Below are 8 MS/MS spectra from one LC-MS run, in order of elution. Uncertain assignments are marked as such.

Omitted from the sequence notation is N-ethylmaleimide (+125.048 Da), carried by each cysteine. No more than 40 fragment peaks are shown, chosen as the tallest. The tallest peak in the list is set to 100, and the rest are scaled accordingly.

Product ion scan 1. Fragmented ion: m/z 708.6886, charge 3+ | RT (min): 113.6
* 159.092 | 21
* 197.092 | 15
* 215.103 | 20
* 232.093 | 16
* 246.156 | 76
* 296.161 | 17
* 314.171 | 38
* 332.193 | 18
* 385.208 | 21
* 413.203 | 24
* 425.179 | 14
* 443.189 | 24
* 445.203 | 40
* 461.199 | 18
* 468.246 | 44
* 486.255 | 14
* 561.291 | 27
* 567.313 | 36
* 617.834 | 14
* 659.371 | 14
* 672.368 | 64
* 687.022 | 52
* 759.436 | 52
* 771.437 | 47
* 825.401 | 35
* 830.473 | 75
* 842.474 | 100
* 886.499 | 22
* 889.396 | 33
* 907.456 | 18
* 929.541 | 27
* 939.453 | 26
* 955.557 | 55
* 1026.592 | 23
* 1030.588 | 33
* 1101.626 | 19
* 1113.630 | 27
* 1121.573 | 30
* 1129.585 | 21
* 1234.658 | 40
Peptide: GKNYRPLYEIPHM(ox)FDAR selected as M+1 (low, 55%)
Assignments:
ion	m/z
y2	246.156
y7	889.396
y7++	445.203
b9	1121.573
b9++	561.291
b10	1234.658
b10++	617.834
b15++	939.453
y7-CH4SO	825.401
y7-CH4SO++	413.203
p-CH4SO+++	687.022

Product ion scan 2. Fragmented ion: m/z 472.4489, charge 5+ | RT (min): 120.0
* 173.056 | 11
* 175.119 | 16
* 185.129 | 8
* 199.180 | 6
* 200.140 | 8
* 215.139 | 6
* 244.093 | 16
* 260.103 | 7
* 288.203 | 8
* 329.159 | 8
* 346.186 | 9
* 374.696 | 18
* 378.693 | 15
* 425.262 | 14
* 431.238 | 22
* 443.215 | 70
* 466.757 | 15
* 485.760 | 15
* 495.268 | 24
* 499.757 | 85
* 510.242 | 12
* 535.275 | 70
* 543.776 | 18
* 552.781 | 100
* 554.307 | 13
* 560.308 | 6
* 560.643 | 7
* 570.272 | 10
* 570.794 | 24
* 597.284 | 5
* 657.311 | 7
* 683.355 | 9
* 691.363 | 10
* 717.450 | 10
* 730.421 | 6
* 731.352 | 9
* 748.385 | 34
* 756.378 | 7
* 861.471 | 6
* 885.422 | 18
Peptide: TRDHFVELAAIN(deam)GALGHEHIR selected as M+1 (high, 90%)
Share of listed intensity explained: 88%
Assignments:
ion	m/z
y1	175.119
y2	288.203
y3	425.262
y4	554.307
y5	691.363
y5++	346.186
y6	748.385
y6++	374.696
y7	861.471
y7++	431.238
y8++	466.757
y9++	495.268
y10++	552.781
b4	510.242
b5	657.311
b5++	329.159
b6	756.378
b6++	378.693
b7	885.422
b7++	443.215
b8++	499.757
b9++	535.275
b10++	570.794
y6-NH3	731.352
y10-H2O++	543.776
int(N(deam)G)	173.056
int(LA)	185.129
int(N(deam)GA)	244.093

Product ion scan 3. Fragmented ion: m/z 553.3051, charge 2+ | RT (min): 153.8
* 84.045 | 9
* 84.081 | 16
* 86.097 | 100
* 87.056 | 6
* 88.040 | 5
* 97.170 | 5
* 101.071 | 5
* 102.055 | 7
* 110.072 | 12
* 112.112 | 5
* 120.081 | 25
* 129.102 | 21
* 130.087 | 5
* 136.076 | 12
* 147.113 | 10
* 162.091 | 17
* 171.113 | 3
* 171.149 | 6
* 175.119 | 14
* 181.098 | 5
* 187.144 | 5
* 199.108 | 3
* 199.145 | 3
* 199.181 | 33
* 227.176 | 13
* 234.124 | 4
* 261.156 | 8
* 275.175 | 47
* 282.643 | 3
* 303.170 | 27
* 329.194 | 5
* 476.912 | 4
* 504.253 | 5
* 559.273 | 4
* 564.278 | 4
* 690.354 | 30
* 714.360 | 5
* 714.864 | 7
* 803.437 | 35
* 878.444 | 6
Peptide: (+26)-IYISVNSGAR (high, 85%)
Mass error: +2.6 ppm; Share of listed intensity explained: 52%
Assignments:
ion	m/z
y1	175.119
y5	504.253
y7	690.354
b2	303.170
b7	803.437
a1	112.112
a2	275.175
immonium L/I	86.097
immonium N	87.056
immonium Y	136.076

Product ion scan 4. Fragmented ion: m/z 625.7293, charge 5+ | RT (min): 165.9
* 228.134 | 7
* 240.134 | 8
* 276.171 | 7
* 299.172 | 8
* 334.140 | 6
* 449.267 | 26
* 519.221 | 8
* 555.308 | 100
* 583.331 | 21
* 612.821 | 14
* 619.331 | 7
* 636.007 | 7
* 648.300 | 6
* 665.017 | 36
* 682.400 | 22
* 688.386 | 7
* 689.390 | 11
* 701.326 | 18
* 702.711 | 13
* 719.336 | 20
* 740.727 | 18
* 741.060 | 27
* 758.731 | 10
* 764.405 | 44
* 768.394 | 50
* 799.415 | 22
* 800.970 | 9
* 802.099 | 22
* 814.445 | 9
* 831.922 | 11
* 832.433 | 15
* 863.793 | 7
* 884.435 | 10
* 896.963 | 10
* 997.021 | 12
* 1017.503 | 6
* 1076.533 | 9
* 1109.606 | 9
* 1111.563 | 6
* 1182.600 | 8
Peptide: SIFGENALANLSIEKPVDDPDSKVTGHIR selected as M+2 (very high, 99%)
Share of listed intensity explained: 76%
Assignments:
ion	m/z
y5	583.331
y6	682.400
y8++	449.267
y10	1109.606
y10++	555.308
y11++	612.821
y14++	768.394
y16++	896.963
y17+++	636.007
y18++	997.021
y18+++	665.017
y19+++	702.711
y20+++	740.727
y21+++	764.405
y22+++	802.099
y24+++	863.793
b6	648.300
b7	719.336
b10	1017.503
b7-H2O	701.326
int(NL)	228.134
int(NAL)	299.172
int(FGE)	334.140
y20+++ iso1	741.060

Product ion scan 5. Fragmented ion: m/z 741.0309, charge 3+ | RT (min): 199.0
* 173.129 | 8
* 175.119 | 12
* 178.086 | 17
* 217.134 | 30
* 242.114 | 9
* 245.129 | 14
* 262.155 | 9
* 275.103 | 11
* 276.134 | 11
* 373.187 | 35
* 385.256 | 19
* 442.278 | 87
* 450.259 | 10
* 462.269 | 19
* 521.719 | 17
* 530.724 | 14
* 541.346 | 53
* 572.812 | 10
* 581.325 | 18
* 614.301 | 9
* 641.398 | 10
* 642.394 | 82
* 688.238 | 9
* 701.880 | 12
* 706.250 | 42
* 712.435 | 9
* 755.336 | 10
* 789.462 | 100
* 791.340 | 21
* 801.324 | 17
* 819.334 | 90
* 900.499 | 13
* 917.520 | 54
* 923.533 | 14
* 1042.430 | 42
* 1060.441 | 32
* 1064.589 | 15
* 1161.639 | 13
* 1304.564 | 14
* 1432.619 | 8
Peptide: (ac)-YSEM(ox)HIPGSPFQFTVGPLR (moderate, 80%)
Assignments:
ion	m/z
y1	175.119
y3	385.256
y4	442.278
y5	541.346
y6	642.394
y7	789.462
y8	917.520
y9	1064.589
y10	1161.639
y10++	581.325
y13++	701.880
b5	706.250
b6	819.334
b9	1060.441
b9++	530.724
b11	1304.564
b12	1432.619
y8-NH3	900.499
y8-H2O++	450.259
y10-NH3++	572.812
b2-H2O	275.103
b5-H2O	688.238
b6-CH4SO	755.336
b6-H2O	801.324
b9-H2O	1042.430
b9-H2O++	521.719
a1	178.086
a6	791.340
int(PF-CO)	217.134
int(PGS)	242.114
int(PF)	245.129
int(FQ)	276.134
int(PFQ)	373.187

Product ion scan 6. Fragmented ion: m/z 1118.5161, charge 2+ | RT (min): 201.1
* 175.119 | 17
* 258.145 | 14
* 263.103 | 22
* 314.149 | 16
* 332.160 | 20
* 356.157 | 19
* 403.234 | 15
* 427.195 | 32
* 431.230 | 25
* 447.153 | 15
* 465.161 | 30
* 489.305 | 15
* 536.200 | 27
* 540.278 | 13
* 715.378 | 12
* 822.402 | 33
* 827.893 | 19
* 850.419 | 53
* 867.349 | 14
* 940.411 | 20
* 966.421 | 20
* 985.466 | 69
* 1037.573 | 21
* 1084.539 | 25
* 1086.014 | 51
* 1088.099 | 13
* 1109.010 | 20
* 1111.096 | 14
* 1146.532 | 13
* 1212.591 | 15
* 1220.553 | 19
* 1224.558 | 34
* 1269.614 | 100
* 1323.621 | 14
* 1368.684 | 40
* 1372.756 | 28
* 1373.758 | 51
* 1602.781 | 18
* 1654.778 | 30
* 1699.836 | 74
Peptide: KPDDETAFLEYIEM(ox)ENFK selected as M+1 (low, 50%)
Assignments:
ion	m/z
b10	1146.532
p-CH4SO++	1086.014
p-H2O++	1109.010

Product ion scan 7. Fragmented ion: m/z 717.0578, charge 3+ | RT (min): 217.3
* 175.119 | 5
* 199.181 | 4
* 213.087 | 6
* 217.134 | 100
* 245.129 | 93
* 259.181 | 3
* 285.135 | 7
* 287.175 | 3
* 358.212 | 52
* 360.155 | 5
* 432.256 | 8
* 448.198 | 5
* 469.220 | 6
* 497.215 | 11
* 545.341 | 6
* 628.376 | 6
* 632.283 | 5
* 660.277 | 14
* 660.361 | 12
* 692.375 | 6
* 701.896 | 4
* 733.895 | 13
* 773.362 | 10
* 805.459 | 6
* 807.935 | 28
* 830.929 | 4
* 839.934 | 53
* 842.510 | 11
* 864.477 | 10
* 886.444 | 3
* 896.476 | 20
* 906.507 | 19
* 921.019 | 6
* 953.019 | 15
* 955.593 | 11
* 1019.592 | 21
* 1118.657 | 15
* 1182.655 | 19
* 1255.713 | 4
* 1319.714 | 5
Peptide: (+26)-AFLLPDFHYITLM(ox)ISGIR (high, 85%)
Mass error: +3.4 ppm; Share of listed intensity explained: 96%
Assignments:
ion	m/z
y1	175.119
y4	432.256
y5	545.341
y6	692.375
y7	805.459
y8	906.507
y9	1019.592
y10	1182.655
y11	1319.714
y11++	660.361
y12++	733.895
y14++	839.934
y15++	896.476
y16++	953.019
b2	245.129
b3	358.212
y6-CH4SO	628.376
y8-CH4SO	842.510
y9-CH4SO	955.593
y10-CH4SO	1118.657
y11-CH4SO	1255.713
y12-CH4SO++	701.896
y14-CH4SO++	807.935
y14-H2O++	830.929
y15-CH4SO++	864.477
y16-CH4SO++	921.019
a2	217.134
int(PD)	213.087
int(FH)	285.135
int(PDF)	360.155
int(FHY)	448.198
int(PDFH)	497.215
int(PDFHY)	660.277
int(PDFHYI)	773.362

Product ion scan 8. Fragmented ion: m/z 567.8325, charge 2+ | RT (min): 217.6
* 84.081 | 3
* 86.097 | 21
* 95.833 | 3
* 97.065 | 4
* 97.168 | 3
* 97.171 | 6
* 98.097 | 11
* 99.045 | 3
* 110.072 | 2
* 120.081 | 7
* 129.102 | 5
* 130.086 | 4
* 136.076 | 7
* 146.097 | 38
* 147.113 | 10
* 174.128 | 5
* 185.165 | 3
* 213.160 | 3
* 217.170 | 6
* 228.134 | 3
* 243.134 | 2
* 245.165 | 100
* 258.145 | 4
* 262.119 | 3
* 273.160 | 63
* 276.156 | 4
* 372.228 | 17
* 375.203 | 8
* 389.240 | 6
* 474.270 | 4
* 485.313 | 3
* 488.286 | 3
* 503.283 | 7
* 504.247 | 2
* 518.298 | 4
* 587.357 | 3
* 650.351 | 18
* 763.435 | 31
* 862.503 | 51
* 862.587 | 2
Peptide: (+26)-VFVIFNLEK (moderate, 65%)
Assignments:
ion	m/z
y1	147.113
y2	276.156
y3	389.240
y4	503.283
y5	650.351
y6	763.435
y7	862.503
b2	273.160
b3	372.228
b4	485.313
y1-H2O	129.102
y1-NH3	130.086
y2-H2O	258.145
a1	98.097
a2	245.165
int(VI-CO)	185.165
int(VI)	213.160
int(NL)	228.134
int(LE)	243.134
int(FN)	262.119
int(IFN)	375.203
int(VIFN)	474.270
int(IFNL)	488.286
int(FNLE)	504.247
immonium K-NH3	84.081
immonium L/I	86.097
immonium F	120.081

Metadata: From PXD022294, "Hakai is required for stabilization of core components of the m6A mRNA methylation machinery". Taxonomy: Drosophila melanogaster. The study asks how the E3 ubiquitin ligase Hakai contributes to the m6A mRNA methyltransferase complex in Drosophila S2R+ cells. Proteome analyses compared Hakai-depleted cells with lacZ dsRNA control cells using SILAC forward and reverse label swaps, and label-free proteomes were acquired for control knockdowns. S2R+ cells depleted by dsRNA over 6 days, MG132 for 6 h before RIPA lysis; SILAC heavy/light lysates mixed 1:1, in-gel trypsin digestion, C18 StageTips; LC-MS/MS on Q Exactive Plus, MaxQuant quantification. Sample details: strain: S2R+; material: cells; genotype: control knockdown (lacZ dsRNA). Proteins were cut into peptides with trypsin. The instrument was Q Exactive Plus, and the fragmentation method was HCD.